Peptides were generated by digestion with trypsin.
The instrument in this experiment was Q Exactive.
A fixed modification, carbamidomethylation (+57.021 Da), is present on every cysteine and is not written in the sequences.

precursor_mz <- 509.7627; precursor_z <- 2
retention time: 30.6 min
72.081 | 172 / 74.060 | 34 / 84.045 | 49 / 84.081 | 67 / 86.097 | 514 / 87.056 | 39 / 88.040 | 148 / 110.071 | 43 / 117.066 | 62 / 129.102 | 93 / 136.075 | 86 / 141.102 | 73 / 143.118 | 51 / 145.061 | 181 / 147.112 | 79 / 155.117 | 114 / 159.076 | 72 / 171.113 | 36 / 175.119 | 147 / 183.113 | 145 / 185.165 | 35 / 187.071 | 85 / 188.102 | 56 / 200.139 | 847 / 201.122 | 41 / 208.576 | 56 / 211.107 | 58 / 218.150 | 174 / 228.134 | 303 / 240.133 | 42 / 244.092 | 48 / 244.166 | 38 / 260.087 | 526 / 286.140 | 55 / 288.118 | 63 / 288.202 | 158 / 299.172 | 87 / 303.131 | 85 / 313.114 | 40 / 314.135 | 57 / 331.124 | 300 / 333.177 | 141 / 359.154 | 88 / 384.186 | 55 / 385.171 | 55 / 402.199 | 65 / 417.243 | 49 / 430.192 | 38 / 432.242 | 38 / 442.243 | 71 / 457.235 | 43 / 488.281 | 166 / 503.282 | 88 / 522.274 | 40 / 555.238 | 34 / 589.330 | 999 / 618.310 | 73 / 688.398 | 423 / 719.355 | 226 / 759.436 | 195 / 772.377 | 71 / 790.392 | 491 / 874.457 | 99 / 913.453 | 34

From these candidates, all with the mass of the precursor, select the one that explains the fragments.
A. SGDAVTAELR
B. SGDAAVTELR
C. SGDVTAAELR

Chosen: A (SGDAVTAELR).

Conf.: 0.99
Annotated peaks:
589.33 y5
260.09 b3
86.10 imm(L/I)
688.40 y6
331.12 b4
759.44 y7
145.06 b2
72.08 imm(V)
488.28 y4
288.20 y2
88.04 imm(D)
175.12 y1
183.11 internal VT-H2O
874.46 y8
187.07 internal DA
303.13 a4
159.08 internal DA-CO
402.20 a5
117.07 a2
286.14 internal DAV
143.12 internal AV-CO
417.24 y3
84.05 imm(E-H2O)
244.09 internal GDA
457.24 y9-H2O 2+
201.12 internal VT
313.11 b4-H2O
430.19 b5
171.11 internal AV
74.06 imm(T)
Likely also present: NLATDAVDAK, charge 2, m/z 509.26; its peaks: y1 147.11, y2 218.15, b2 228.13, b3 299.17, y3 333.18, y4 432.24, y5 503.28, y6 618.31, y7 719.36, y8 790.39